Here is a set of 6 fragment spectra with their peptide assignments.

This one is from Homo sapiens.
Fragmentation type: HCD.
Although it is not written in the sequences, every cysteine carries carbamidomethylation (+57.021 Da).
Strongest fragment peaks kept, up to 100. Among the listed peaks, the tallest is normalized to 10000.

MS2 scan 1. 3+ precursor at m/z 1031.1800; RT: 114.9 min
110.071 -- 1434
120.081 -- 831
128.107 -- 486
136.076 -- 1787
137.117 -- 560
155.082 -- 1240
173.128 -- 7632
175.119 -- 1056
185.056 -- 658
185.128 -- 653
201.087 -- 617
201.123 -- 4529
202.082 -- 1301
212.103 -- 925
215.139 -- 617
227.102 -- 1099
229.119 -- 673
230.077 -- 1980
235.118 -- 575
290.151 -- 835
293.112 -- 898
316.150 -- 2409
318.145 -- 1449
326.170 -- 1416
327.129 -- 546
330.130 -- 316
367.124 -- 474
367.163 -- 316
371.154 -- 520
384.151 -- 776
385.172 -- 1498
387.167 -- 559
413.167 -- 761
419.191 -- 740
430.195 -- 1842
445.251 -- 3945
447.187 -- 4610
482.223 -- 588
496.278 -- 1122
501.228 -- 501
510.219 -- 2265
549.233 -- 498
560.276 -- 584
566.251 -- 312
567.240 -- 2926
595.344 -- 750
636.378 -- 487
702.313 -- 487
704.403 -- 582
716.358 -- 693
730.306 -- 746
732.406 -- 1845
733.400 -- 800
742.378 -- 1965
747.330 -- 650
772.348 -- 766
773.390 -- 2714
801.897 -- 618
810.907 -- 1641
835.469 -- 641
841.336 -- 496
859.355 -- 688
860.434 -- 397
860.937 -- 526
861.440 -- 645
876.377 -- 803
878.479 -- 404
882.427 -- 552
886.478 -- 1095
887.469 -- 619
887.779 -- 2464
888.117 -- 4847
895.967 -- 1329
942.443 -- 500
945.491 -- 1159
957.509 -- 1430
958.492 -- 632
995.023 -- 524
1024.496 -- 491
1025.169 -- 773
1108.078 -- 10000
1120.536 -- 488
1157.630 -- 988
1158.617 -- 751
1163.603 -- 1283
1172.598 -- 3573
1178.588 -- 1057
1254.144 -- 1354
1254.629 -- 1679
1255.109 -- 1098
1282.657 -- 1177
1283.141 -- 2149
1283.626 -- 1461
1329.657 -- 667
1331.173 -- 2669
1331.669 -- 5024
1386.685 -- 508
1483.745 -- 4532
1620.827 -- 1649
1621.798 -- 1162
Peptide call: SIDNPGYEPEVVAVHPGGDTVAIGGVDGNVR at M+1 - highly likely, 90%
Peak labels:
Imm-H: 110.071
Imm-Y: 136.076
int(PG): 155.082
a2: 173.128
y1: 175.119
int(AI): 185.128
b2: 201.123
int(DN-CO): 202.082
int(NP): 212.103
int(EP): 227.102
int(ID): 229.119
int(DN): 230.077
int(HP): 235.118
int(YE): 293.112
b3: 316.150
int(PGY): 318.145
int(PEV): 326.170
int(DNP): 327.129
int(DNPG): 384.151
b4-NH3: 413.167
b4: 430.195
y4: 445.251
int(PGYE): 447.187
int(PEVVA): 496.278
b5-NH3: 510.219
y5: 560.276
b6-H2O: 566.251
b6-NH3: 567.240
int(PEVVAV): 595.344
y7: 716.358
b7-NH3: 730.306
y16 2+: 742.378
b7: 747.330
y8: 773.390
y17-H2O 2+: 801.897
y17 2+: 810.907
b8-NH3: 859.355
y18 2+: 860.434
y18 2+ isotope: 860.937
y18 2+ 2nd isotope: 861.440
b8: 876.377
y9: 886.478
y19 2+: 895.967
y20 2+: 945.491
y10: 957.509
y21 2+: 995.023
precursor-NH3 3+: 1025.169
y23 2+: 1108.078
y12: 1157.630
y24-H2O 2+: 1163.603
y24 2+: 1172.598
y25 2+: 1254.144
y13-H2O: 1254.629
y26 2+: 1282.657
y14: 1329.657
y27 2+: 1331.173
y27 2+ isotope: 1331.669
y15: 1386.685
y16: 1483.745
y17: 1620.827

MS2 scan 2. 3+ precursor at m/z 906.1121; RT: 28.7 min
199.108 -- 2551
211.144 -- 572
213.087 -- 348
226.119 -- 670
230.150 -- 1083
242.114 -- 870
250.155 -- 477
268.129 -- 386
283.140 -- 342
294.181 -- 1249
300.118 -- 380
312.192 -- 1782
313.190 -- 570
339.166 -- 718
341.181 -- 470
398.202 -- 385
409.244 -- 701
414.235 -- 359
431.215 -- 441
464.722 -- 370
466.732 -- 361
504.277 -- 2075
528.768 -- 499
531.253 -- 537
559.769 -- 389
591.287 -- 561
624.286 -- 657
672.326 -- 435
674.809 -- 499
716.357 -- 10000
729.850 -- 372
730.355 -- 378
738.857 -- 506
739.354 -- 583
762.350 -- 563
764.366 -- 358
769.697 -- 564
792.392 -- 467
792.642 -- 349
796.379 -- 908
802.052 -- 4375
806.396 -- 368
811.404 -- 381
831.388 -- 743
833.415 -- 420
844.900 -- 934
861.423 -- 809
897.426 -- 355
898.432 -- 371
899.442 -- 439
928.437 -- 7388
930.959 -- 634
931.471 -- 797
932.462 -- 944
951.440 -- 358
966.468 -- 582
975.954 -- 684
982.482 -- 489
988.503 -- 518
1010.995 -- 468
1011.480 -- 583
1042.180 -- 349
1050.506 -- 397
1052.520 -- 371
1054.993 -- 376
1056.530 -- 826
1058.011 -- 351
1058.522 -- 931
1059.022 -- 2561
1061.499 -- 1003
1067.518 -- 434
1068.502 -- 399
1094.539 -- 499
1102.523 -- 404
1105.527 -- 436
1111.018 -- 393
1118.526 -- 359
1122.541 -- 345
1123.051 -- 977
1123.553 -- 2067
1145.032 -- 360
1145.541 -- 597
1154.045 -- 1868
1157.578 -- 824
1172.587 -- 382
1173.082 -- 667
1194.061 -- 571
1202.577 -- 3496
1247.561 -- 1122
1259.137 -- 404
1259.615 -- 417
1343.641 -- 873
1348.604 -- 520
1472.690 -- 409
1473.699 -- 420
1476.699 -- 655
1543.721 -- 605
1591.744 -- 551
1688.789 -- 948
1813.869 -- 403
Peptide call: TPLPPTSAHGNVAEGETKPDPDVTER at M+1 - highly likely, 90%
Peak labels:
b2: 199.108
int(PL): 211.144
int(PD): 213.087
int(TK): 230.150
b3-H2O: 294.181
b3: 312.192
int(KPD): 341.181
b4: 409.244
y8 2+: 464.722
y4: 504.277
y9 2+: 528.768
int(PPTSAH): 591.287
y12 2+: 672.326
y6: 716.357
y23 3+: 802.052
y7: 831.388
y17-H2O 2+: 898.432
y8: 928.437
y18 2+: 975.954
y19 2+: 1011.480
y20 2+: 1054.993
y9: 1056.530
y21 2+: 1105.527
y22-H2O 2+: 1145.032
y22-NH3 2+: 1145.541
y22 2+: 1154.045
y10: 1157.578
y23-NH3 2+: 1194.061
y23 2+: 1202.577
y12: 1343.641
y13: 1472.690
y13 isotope: 1473.699
y14: 1543.721
y17: 1813.869

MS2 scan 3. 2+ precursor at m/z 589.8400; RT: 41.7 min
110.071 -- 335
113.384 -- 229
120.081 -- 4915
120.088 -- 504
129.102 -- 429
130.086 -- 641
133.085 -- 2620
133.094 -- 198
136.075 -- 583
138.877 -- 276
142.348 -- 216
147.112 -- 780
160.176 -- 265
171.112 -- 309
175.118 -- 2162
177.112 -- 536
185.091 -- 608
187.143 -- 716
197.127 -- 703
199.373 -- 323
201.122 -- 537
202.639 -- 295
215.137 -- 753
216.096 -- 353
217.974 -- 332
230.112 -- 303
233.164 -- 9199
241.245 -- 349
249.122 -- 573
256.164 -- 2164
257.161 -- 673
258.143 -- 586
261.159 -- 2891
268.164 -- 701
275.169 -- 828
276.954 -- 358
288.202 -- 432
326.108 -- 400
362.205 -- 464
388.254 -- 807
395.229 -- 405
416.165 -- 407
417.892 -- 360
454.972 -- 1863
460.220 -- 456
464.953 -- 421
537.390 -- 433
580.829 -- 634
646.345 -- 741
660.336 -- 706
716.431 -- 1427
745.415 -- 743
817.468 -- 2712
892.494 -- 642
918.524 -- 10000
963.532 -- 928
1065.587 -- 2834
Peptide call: IFTTQSLIQK - almost certain, 99%
Peak labels:
Imm-F: 120.081
y1-H2O: 129.102
y1-NH3: 130.086
y1: 147.112
int(SL): 201.122
int(QS): 216.096
int(TQ): 230.112
a2: 233.164
int(FT): 249.122
y2-H2O: 257.161
y2-NH3: 258.143
b2: 261.159
y2: 275.169
b3: 362.205
y3: 388.254
precursor-H2O 2+: 580.829
b6-H2O: 660.336
y6: 716.431
y7: 817.468
y8: 918.524
y9: 1065.587

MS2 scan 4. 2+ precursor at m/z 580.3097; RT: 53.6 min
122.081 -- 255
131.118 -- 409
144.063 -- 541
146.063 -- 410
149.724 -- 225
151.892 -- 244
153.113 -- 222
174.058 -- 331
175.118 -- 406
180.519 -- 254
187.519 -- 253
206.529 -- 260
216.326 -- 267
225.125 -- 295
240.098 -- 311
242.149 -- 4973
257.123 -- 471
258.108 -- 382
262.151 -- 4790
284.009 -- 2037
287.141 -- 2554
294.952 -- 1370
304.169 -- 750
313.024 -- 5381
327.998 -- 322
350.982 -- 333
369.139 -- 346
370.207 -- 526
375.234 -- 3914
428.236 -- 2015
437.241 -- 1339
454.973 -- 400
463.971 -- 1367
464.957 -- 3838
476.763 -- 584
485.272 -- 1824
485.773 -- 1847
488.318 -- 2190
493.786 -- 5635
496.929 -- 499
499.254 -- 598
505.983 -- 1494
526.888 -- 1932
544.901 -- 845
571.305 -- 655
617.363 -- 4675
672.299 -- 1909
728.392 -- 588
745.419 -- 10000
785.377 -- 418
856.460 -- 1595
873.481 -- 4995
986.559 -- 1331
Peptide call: [+42.0106]-MLQQELLSR - almost certain, 99%
Peak labels:
a1: 146.063
b1: 174.058
y1: 175.118
int(QE-H2O): 240.098
int(LQ): 242.149
int(QQ): 257.123
int(QE): 258.108
y2: 262.151
b2: 287.141
int(LQQ): 370.207
y3: 375.234
y7-H2O 2+: 428.236
y7 2+: 437.241
y8-NH3 2+: 485.272
y8-NH3 2+ isotope: 485.773
y4: 488.318
y8 2+: 493.786
precursor-H2O 2+: 571.305
y5: 617.363
b5: 672.299
y6-NH3: 728.392
y6: 745.419
b6: 785.377
y7-NH3: 856.460
y7: 873.481
y8: 986.559

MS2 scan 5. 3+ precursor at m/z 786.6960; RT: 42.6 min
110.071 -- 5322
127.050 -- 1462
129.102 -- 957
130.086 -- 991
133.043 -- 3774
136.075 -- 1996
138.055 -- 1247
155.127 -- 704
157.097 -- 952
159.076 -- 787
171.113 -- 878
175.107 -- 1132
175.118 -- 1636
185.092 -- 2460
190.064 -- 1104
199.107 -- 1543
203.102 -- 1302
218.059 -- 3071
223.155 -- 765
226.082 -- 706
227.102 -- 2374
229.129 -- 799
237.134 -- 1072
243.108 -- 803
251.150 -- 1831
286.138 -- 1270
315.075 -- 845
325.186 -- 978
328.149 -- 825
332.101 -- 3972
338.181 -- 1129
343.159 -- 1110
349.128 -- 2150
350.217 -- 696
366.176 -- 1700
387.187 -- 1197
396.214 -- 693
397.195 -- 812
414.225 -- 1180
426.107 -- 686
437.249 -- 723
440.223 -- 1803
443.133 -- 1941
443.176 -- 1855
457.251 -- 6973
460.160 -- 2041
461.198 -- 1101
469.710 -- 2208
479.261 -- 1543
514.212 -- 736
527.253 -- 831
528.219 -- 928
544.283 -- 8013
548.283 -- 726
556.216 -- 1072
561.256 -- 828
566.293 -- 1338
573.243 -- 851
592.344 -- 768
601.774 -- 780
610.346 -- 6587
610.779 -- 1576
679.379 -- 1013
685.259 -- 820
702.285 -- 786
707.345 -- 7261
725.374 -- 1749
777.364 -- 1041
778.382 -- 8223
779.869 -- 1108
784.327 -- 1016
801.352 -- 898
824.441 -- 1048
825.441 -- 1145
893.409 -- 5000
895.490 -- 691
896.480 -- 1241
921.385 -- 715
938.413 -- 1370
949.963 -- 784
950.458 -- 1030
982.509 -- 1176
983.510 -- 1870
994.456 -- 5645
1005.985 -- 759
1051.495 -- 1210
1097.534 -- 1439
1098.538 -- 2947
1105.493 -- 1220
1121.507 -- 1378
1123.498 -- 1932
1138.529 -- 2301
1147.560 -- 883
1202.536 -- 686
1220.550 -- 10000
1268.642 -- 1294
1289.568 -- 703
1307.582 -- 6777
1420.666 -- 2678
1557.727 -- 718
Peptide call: CGNQLQ[+0.9840]VHLSPDADAYSPGQTV - highly likely, 90%
Peak labels:
Imm-H: 110.071
a1: 133.043
Imm-Y: 136.075
a2: 190.064
b2: 218.059
b3-NH3: 315.075
b3: 332.101
int(HLS): 338.181
int(VHL): 350.217
int(Q[+0.9840]VH): 366.176
y4-NH3: 387.187
int(VHLS): 437.249
b4-NH3: 443.133
b4: 460.160
b8-NH3 2+: 461.198
b8 2+: 469.710
int(LQ[+0.9840]VH): 479.261
b5-NH3: 556.216
b10-NH3 2+: 561.256
b5: 573.243
b6-NH3: 685.259
b6: 702.285
b7-NH3: 784.327
b7: 801.352
y17 2+: 893.409
b8-NH3: 921.385
b8: 938.413
y18 2+: 949.963
y18 2+ isotope: 950.458
b9: 1051.495
b10-NH3: 1121.507
y11: 1123.498
b10: 1138.529
y12-H2O: 1202.536
y12: 1220.550
y13-H2O: 1289.568
y13: 1307.582
y14: 1420.666
y15: 1557.727

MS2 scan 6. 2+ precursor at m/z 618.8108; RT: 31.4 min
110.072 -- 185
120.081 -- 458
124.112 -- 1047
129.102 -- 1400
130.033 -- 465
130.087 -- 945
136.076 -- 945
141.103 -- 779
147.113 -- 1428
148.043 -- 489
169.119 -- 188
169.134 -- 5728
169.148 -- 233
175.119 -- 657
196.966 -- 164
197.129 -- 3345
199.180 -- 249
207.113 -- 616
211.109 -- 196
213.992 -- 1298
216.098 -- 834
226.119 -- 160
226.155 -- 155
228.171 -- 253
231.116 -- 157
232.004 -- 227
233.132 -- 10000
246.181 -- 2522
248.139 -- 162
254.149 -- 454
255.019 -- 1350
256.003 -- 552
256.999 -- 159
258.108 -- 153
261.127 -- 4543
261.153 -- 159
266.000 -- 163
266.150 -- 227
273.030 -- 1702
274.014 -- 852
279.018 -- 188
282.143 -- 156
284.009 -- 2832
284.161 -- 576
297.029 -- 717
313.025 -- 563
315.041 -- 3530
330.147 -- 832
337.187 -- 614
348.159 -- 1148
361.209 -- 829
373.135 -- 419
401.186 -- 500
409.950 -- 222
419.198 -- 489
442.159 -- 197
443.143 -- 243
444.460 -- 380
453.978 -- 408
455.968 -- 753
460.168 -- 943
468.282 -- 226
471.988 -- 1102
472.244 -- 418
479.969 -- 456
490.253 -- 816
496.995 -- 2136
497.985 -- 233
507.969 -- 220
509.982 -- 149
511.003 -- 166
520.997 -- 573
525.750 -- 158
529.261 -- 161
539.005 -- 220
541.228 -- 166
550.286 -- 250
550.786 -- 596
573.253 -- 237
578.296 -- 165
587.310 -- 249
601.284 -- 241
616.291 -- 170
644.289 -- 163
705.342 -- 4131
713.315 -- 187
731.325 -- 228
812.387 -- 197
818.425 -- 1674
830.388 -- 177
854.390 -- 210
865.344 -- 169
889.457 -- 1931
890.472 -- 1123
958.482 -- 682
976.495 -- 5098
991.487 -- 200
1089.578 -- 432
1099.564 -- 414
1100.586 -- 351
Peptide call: M[+15.9949]LSALSQEDVK - almost certain, 99%
Peak labels:
y1-H2O: 129.102
y1-NH3: 130.087
y1: 147.113
b2-CH4SO: 197.129
int(SQ): 216.098
y2-H2O: 228.171
a2: 233.132
y2: 246.181
int(QE): 258.108
b2: 261.127
b3-CH4SO: 284.161
b3-H2O: 330.147
b3: 348.159
y3: 361.209
int(QED): 373.135
b4-H2O: 401.186
b4: 419.198
int(SQED): 460.168
b5-CH4SO: 468.282
y4-H2O: 472.244
y4: 490.253
y5-NH3: 601.284
y6: 705.342
y7: 818.425
y8: 889.457
y9-H2O: 958.482
y9: 976.495
y10: 1089.578